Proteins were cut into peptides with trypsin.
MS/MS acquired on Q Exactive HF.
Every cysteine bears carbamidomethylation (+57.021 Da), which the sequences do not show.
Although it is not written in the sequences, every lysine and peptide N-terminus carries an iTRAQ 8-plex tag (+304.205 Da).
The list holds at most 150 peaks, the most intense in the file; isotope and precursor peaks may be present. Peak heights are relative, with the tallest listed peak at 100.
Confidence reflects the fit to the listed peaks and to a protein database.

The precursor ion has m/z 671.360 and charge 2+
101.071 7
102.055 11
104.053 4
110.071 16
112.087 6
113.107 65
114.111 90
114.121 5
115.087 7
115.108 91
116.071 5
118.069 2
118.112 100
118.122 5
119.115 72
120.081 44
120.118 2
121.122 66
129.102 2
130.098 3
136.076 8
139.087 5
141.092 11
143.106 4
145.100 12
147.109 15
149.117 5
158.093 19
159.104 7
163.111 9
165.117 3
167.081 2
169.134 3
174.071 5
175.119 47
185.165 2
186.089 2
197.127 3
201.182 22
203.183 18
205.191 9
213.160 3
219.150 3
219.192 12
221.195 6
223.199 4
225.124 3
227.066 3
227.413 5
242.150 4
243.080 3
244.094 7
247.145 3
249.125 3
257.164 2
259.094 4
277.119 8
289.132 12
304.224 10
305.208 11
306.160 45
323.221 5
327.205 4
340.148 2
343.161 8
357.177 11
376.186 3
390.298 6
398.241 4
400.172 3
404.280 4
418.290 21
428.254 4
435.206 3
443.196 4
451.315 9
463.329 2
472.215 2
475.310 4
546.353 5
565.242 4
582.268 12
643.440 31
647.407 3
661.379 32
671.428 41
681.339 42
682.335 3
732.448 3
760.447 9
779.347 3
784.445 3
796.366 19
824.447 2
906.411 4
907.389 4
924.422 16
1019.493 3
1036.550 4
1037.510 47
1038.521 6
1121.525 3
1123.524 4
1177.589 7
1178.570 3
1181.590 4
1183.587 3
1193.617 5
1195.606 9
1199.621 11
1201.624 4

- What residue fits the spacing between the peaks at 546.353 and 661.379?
  The interval measures 115.026 and matches aspartate (D), residue mass 115.027.

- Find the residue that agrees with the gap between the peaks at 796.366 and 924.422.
  Spacing 128.056 -> glutamine (Q), residue mass 128.059.

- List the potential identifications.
  LQDVFEMR 0.99

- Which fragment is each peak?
  - imm Q, 101.071
- imm E, 102.055
- imm M, 104.053
- imm R-NH3, 112.087
- reporter ion, 113.107
- reporter ion, 114.111
- reporter ion, 114.121
- reporter ion, 115.108
- reporter ion, 118.112
- reporter ion, 118.122
- reporter ion, 119.115
- reporter ion, 120.118
- reporter ion, 121.122
- y1-NH3, 158.093
- y1, 175.119
- y2-NH3, 289.132
- y2, 306.160
- internal QDV, 343.161
- internal VFE, 376.186
- a1, 390.298
- b1, 418.290
- y3, 435.206
- b2, 546.353
- y4-NH3, 565.242
- y4, 582.268
- b3, 661.379
- y5, 681.339
- a4, 732.448
- b4, 760.447
- y6-NH3, 779.347
- y6, 796.366
- y7-H2O, 906.411
- y7-NH3, 907.389
- y7, 924.422
- b6, 1036.550

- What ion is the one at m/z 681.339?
  m/z 681.339 is identified as y5, representing the last 5 residues (VFEMR), charge 1+.

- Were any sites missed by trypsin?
  No, none.

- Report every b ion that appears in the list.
  b1, b2, b3, b4 and b6.

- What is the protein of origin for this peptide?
  Bromodomain-containing protein 2 (BRD4, A0A452F702), residues 442 to 449; the same sequence is also encoded elsewhere (other genes: 4).